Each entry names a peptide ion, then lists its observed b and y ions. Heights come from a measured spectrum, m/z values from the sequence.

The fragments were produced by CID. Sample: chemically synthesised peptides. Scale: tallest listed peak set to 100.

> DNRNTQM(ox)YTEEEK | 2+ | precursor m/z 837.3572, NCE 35
276.16	3	y2+
386.18	3	b3+
405.20	2	y3+
534.24	6	y4+
601.27	3	b5+
635.29	5	y5+
722.82	3	y11++
729.33	11	b6+
779.84	100	y12++
798.35	8	y6+
876.36	6	b7+
945.39	3	y7+
1039.43	8	b8+
1140.47	5	b9+
1174.49	3	y9+
1269.52	10	b10+
1398.56	5	b11+
1527.60	6	b12+

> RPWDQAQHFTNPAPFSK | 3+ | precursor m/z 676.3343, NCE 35
234.14	7	y2+
239.64	1	y4++
254.16	4	b2+
278.14	1	b4++
342.17	2	b5++
377.69	4	b6++
381.21	5	y3+
431.23	3	y8++
440.24	5	b3+
441.71	4	b7++
478.27	60	y4+
504.76	1	y9++
510.24	80	b8++
549.30	8	y5+
555.27	64	b4+
573.29	26	y10++
583.78	47	b9++
634.30	42	b10++
637.32	9	y11++
646.36	64	y6+
683.33	15	b5+
691.32	60	b11++
736.87	31	y13++
739.85	14	b12++
754.36	19	b6+
760.40	30	y7+
775.37	100	b13++
794.38	7	y14++
861.45	73	y8+
882.42	65	b7+
887.42	9	y15++
897.43	22	b15++
935.95	17	y16++
940.95	17	b16++
1008.51	41	y9+
1019.48	15	b8+
1145.57	12	y10+
1166.55	2	b9+
1267.60	2	b10+
1273.63	1	y11+
1381.64	3	b11+

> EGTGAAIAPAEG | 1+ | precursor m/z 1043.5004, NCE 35
373.17	24	y4+
444.21	41	y5+
557.29	11	y6+
600.30	19	b7+
628.33	8	y7+
671.34	100	b8+
756.39	5	y9+
768.39	5	b9+
839.43	19	b10+
857.44	5	y10+
914.46	3	y11+
968.47	73	b11+

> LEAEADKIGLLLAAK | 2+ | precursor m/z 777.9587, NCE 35
243.13	5	b2+
289.19	7	y3+
314.17	5	b3+
399.78	1	y8++
402.27	10	y4+
443.21	5	b4+
463.82	2	y9++
464.24	2	b9++
514.25	5	b5+
515.36	13	y5+
520.78	1	b10++
521.34	4	y10++
556.86	7	y11++
577.33	5	b11++
621.38	15	y12++
628.44	10	y6+
629.28	16	b6+
633.87	2	b12++
656.90	100	y13++
669.39	4	b13++
685.46	58	y7+
704.91	2	b14++
721.42	18	y14++
757.37	16	b7+
798.54	34	y8+
870.46	25	b8+
926.64	32	y9+
927.48	17	b9+
1040.56	11	b10+
1041.67	35	y10+
1112.70	33	y11+
1153.65	13	b11+
1241.75	7	y12+
1266.73	12	b12+
1312.78	14	y13+
1337.77	14	b13+
1408.80	10	b14+

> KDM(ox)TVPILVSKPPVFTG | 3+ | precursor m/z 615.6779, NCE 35
177.09	2	y2+
324.16	6	y3+
344.67	3	b6++
401.21	3	b7++
423.22	4	y4+
457.75	30	b8++
466.27	7	y9++
492.21	1	b4+
507.29	40	b9++
520.28	4	y5+
522.81	10	y10++
550.80	11	b10++
579.35	12	y11++
591.28	85	b5+
627.88	1	y12++
688.33	1	b6+
727.93	5	y14++
745.42	8	y7+
761.44	39	b14++
801.42	22	b7+
832.46	19	y8+
834.97	100	b15++
858.97	3	y16++
885.50	2	b16++
914.50	29	b8+
931.52	8	y9+
1013.57	11	b9+
1044.61	2	y10+
1100.60	7	b10+

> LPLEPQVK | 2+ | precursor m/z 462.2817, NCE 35
211.14	6	b2+
324.23	1	b3+
357.21	1	y6++
405.74	100	y7++
453.27	10	b4+
471.29	12	y4+
600.34	7	y5+
713.42	20	y6+
777.45	2	b7+
810.47	4	y7+

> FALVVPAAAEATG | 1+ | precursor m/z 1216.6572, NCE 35
431.27	1	b4+
530.33	2	b5+
687.33	77	y8+
698.42	4	b7+
769.46	17	b8+
786.40	19	y9+
840.50	22	b9+
885.47	3	y10+
969.54	38	b10+
998.55	6	y11+
1040.58	76	b11+
1141.63	100	b12+

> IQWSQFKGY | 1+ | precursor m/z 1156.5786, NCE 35
367.20	7	y3+
428.23	8	b3+
514.27	17	y4+
515.26	7	b4+
642.32	13	y5+
643.32	25	b5+
729.36	27	y6+
790.39	80	b6+
915.44	63	y7+
918.48	25	b7+
975.50	100	b8+
1043.49	4	y8+

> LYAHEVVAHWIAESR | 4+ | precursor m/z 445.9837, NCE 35
262.15	3	y2+
277.15	5	b2+
300.16	3	y7+++
357.18	4	b6++
381.20	3	y6++
389.88	1	y10+++
391.19	1	y3+
402.87	6	b10+++
432.89	2	y11+++
462.23	7	y4+
464.25	2	b12+++
478.58	5	y12+++
485.25	3	b4+
502.26	100	y13+++
507.26	1	b13+++
510.77	3	b9++
534.78	5	y9++
556.61	80	y14+++
575.31	4	y5+
584.32	3	y10++
603.81	2	b10++
648.84	4	y11++
761.39	2	y6+

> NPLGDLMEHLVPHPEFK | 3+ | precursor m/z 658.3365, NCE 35
212.10	4	b2+
260.64	1	y4++
294.18	5	y2+
325.19	11	b3+
329.17	1	y5++
377.70	5	y6++
382.21	3	b4+
427.23	5	y7++
483.77	3	y8++
497.24	4	b5+
504.23	12	b9++
520.28	11	y4+
552.30	15	y9++
560.78	20	b10++
610.32	23	b6+
616.82	8	y10++
682.34	7	y11++
727.37	5	b13++
738.89	7	y12++
741.36	1	b7+
754.39	56	y6+
796.40	15	y13++
824.91	100	y14++
840.41	21	b15++
853.46	8	y7+
870.40	3	b8+
881.45	29	y15++
913.95	3	b16++
929.98	3	y16++
966.54	3	y8+
1007.46	3	b9+
1103.60	4	y9+
1120.55	5	b10+
1219.61	3	b11+

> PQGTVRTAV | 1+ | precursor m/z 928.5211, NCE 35
283.14	7	b3+
384.19	11	b4+
446.27	15	y4+
483.26	10	b5+
545.34	13	y5+
639.36	100	b6+
646.39	12	y6+
703.41	31	y7+
740.40	28	b7+
811.44	60	b8+
831.47	17	y8+

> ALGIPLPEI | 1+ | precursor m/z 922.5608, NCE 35
355.23	3	b4+
358.20	60	y3+
452.29	10	b5+
565.37	41	b6+
568.33	100	y5+
681.42	4	y6+
738.44	6	y7+
791.47	25	b8+
851.52	1	y8+

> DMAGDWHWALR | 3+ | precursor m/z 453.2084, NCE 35
247.07	11	b2+
318.11	3	b3+
434.73	4	y6++
490.16	1	b5+
520.76	34	y8++
556.28	100	y9++

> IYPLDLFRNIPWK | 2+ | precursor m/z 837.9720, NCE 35
277.15	1	b2+
333.19	2	y2+
430.24	25	y3+
537.32	3	y8++
543.33	2	y4+
594.83	2	y9++
602.32	1	b5+
657.37	2	y5+
699.90	100	y11++
781.43	10	y12++
813.47	3	y6+
960.54	5	y7+
1018.57	2	b8+
1073.63	8	y8+
1132.61	4	b9+
1188.65	4	y9+
1245.70	37	b10+
1398.79	8	y11+
1528.83	2	b12+